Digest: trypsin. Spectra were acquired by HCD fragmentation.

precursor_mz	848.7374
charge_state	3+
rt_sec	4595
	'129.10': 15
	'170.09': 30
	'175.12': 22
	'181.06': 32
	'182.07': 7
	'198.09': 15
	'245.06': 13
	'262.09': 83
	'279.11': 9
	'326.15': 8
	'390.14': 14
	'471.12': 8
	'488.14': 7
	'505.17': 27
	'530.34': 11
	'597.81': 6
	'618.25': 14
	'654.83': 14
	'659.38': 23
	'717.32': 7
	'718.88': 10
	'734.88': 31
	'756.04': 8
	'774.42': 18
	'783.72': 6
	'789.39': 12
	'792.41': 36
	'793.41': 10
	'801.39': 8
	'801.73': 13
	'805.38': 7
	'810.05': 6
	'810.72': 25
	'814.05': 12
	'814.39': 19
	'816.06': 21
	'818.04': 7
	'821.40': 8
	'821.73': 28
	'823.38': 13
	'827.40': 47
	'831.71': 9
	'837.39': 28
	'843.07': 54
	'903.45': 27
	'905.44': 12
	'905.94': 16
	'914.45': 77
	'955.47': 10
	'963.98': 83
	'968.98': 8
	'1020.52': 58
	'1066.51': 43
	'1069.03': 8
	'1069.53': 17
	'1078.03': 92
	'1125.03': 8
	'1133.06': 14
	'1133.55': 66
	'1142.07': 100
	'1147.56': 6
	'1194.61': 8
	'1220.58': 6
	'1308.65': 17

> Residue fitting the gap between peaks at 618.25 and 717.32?
Observed difference: 99.07. Matching residue: valine (V). Residue mass: 99.07.

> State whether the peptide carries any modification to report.
Yes: oxidation on M2.

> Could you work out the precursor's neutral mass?
Neutral mass: 2543.190 Da; formula: (m/z − 1.00728) × 3.

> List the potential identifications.
NM[+15.9949]QDLVEDFKNKYEDEINKR
Confidence: almost certain, 99%

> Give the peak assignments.
175.12 [y1]; 530.34 [y4]; 659.38 [y5]; 774.42 [y6]; 903.45 [y7]; 1066.51 [y8]; 1194.61 [y9]; 597.81 [y9^2]; 1308.65 [y10]; 654.83 [y10^2]; 718.88 [y11^2]; 792.41 [y12^2]; 914.45 [y14^2]; 963.98 [y15^2]; 1020.52 [y16^2]; 1078.03 [y17^2]; 1142.07 [y18^2]; 810.72 [y19^3]; 262.09 [b2]; 390.14 [b3]; 505.17 [b4]; 618.25 [b5]; 717.32 [b6]; 905.44 [y14-18^2]; 905.94 [y14-17^2]; 955.47 [y15-17^2]; 1069.03 [y17-18^2]; 1069.53 [y17-17^2]; 1133.06 [y18-18^2]; 1133.55 [y18-17^2]; 198.09 [b2-64]; 245.06 [b2-17]; 326.15 [b3-64]; 488.14 [b4-17]; 827.40 [p-64^3]; 843.07 [p-17^3]